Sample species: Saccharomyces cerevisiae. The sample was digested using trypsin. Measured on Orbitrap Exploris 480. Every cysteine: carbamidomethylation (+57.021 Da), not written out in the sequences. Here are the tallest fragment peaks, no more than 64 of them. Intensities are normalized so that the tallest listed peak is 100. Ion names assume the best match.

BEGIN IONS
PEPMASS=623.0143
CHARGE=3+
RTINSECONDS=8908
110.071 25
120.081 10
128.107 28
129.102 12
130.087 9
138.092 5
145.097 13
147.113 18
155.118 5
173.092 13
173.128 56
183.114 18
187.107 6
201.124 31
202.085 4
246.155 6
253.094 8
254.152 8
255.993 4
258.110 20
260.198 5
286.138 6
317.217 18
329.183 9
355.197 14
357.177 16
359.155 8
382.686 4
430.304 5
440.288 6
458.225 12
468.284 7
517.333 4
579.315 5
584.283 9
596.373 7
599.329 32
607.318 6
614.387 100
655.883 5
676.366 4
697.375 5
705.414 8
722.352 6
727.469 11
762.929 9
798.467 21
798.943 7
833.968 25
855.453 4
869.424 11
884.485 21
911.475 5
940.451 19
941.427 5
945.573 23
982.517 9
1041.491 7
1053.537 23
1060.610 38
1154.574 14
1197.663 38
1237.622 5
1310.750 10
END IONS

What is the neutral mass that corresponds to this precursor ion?
1866.021 Da, found by subtracting 1.00728 from the m/z and multiplying the difference by 3.

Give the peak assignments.
147.113 (y_1) | 260.198 (y_2) | 317.217 (y_3) | 430.304 (y_4) | 517.333 (y_5) | 614.387 (y_6) | 727.469 (y_7) | 945.573 (y_9) | 1060.610 (y_10) | 1197.663 (y_11) | 599.329 (y_11^2) | 1310.750 (y_12) | 655.883 (y_12^2) | 705.414 (y_13^2) | 762.929 (y_14^2) | 833.968 (y_16^2) | 884.485 (y_17^2) | 201.124 (b_2) | 458.225 (b_5) | 129.102 (y_1-H2O) | 130.087 (y_1-NH3) | 596.373 (y_6-H2O) | 183.114 (b_2-H2O) | 254.152 (b_3-H2O) | 173.128 (a_2) | 145.097 (internal TA-CO) | 173.092 (internal TA) | 253.094 (internal HD) | 258.110 (internal AAD) | 286.138 (internal ADV) | 355.197 (internal PSLG) | 357.177 (internal AADV) | 359.155 (internal TAAD) | 468.284 (internal PSLGI) | 110.071 (Imm-H) | 120.081 (Imm-F)

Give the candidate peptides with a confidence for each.
- VTAADVIHDFAIPSLGIK (99%)

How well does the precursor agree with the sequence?
theoretical_mz=623.0156; error=-2.2 ppm.

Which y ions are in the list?
y1, y2, y3, y4, y5, y6, y7, y9, y10, y11, y12, y13, y14, y16 and y17.

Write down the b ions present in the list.
b2 and b5.